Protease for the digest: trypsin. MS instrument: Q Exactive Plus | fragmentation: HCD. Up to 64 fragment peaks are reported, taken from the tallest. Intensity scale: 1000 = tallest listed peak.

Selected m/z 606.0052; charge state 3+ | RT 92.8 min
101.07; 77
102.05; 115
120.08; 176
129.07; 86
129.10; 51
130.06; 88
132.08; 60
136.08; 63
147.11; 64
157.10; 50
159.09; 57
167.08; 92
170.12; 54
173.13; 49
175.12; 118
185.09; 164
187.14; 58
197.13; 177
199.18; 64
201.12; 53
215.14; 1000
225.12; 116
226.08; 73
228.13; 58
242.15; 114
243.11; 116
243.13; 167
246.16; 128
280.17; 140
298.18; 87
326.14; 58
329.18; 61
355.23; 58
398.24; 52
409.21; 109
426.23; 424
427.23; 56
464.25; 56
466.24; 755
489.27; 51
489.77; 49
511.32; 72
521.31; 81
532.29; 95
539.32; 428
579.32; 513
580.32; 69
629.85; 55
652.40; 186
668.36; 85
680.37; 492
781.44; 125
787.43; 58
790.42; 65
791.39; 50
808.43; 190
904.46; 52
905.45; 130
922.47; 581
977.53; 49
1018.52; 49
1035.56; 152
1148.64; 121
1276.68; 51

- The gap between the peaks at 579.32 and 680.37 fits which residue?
  Measured gap 101.05 versus residue mass 101.05: a match to threonine (T).

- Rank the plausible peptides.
  EIPSLQLINQTLGYAR, 0.99

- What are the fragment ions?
  175.12	y1 +R
246.16	y2 +A
466.24	y4 +GY
579.32	y5 +L
680.37	y6 +T
808.43	y7 +Q
922.47	y8 +N
1035.56	y9 +I
1148.64	y10 +L
787.43	y14++
243.13	b2 +EI
668.36	b6
781.44	b7 +L
790.42	y7-H2O
791.39	y7-NH3
904.46	y8-H2O
905.45	y8-NH3
1018.52	y9-NH3
629.85	y11-H2O++
225.12	b2-H2O
102.05	a1
215.14	a2
157.10	int(PS-CO)
167.08	int(PS-H2O)
173.13	int(SL-CO)
185.09	int(PS)
201.12	int(SL)
228.13	int(IN)
242.15	int(LQ)
243.11	int(NQ)
280.17	int(IPS-H2O)
298.18	int(IPS)
329.18	int(SLQ)
355.23	int(LQL)
426.23	int(PSLQ)
539.32	int(PSLQL)
652.40	int(PSLQLI)
101.07	imm(Q)
136.08	imm(Y)

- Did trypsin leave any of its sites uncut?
  Zero.